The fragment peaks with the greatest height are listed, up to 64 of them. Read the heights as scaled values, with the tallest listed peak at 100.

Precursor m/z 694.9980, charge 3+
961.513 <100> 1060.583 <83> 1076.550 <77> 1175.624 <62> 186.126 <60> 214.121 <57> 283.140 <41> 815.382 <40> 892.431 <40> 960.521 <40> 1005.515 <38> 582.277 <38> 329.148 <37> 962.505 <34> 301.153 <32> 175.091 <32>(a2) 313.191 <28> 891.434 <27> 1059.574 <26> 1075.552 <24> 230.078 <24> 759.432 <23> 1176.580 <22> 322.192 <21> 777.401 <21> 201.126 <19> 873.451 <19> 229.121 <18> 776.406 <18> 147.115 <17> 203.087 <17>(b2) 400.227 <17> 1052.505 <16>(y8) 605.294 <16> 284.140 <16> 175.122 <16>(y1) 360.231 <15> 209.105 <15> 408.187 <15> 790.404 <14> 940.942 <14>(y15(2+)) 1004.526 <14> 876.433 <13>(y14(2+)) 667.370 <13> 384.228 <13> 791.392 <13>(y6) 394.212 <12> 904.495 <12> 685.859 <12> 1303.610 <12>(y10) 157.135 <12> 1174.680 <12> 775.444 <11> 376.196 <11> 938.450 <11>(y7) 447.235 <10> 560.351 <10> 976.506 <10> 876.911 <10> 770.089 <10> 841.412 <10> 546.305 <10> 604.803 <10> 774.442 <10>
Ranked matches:
- AMEATYINHNFSQQC[Carbamidomethyl]LR, probability 0.90
PTMs: carbamidomethylation on C15; Molecular formula: C88H135N27O28S2; Theoretical neutral mass: 2081.9411 Da; Explained intensity: 9%; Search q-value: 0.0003; Source protein: Eukaryotic translation initiation factor 3 subunit D (EIF3D, O15371); Residues: 313-329; Measured neutral mass: 2081.972 Da

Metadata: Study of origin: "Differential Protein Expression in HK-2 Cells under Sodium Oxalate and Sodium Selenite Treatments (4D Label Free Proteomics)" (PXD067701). Species of origin: Homo sapiens. Experimental condition: strain: HK-2; material: cells. Digestion was done with trypsin. Fragmentation was carried out by HCD, with Q Exactive as the instrument.